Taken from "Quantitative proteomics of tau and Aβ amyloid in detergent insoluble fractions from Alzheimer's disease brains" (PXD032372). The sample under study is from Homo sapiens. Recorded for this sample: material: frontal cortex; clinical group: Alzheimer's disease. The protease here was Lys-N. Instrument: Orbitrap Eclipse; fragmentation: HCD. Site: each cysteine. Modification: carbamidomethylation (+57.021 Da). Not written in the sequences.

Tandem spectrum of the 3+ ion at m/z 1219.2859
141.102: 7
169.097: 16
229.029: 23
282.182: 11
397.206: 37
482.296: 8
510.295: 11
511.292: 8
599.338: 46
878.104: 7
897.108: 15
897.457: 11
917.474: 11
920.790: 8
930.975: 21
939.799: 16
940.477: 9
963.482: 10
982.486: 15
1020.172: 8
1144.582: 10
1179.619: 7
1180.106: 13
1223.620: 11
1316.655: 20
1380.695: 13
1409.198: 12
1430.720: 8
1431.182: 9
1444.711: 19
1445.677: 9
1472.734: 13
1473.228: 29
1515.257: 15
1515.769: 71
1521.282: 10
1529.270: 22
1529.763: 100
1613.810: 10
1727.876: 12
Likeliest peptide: [Acetyl]-GTPGEGLGRCSHALIRGVPESLASGEGAGAGLPALDLA, possible, 60%
Precursor neutral mass: 3654.836 Da
Fragment assignments: 599.338 [y6], 1473.228 [b31++ iso1], 1529.270 [b32++], 930.975 [b18++], 1472.734 [b31++], 1179.619 [b23++]